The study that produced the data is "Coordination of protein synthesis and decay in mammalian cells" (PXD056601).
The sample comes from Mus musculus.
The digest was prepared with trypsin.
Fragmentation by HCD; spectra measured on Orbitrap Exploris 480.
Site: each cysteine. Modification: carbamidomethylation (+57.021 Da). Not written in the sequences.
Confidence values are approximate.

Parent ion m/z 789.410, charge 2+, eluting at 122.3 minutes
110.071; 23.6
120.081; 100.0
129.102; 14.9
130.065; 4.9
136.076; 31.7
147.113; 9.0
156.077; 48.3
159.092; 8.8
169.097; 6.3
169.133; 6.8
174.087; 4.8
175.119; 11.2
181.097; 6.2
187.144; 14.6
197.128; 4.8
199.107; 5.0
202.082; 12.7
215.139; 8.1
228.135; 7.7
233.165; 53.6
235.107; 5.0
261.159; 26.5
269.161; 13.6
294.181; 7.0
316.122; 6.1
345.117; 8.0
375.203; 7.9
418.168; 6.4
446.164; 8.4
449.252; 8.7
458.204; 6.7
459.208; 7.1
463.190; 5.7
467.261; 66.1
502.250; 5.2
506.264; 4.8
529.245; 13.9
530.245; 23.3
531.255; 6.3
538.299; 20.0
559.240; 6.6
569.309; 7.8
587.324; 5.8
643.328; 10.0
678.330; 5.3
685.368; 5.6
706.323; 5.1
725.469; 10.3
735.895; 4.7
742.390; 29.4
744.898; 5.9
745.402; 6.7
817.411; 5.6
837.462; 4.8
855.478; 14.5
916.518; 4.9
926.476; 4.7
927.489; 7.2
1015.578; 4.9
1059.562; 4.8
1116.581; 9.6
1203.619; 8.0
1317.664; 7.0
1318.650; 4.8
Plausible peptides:
1. FLNSGGFIGFAPTIH [0.99]
Modifications: none | Molecular formula: C76H108N18O19 | Cleavages seen: 11 of 14 | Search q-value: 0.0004 | Taxon: Mus musculus
Assignments: 156.077: y1; 269.161: y2; 467.261: y4; 538.299: y5; 685.368: y6; 742.390: y7; 855.478: y8; 1059.562: y10; 1116.581: y11; 1203.619: y12; 1317.664: y13; 261.159: b2; 375.203: b3; 449.252: y4-H2O; 837.462: y8-H2O; 706.323: b7-NH3; 233.165: a2; 169.097: AP internal; 174.087: NS-CO internal; 181.097: PT-H2O internal; 187.144: TI-CO internal; 197.128: TI-H2O internal; 199.107: PT internal; 202.082: NS internal; 215.139: TI internal; 228.135: LN internal; 110.071: imm. H; 120.081: imm. F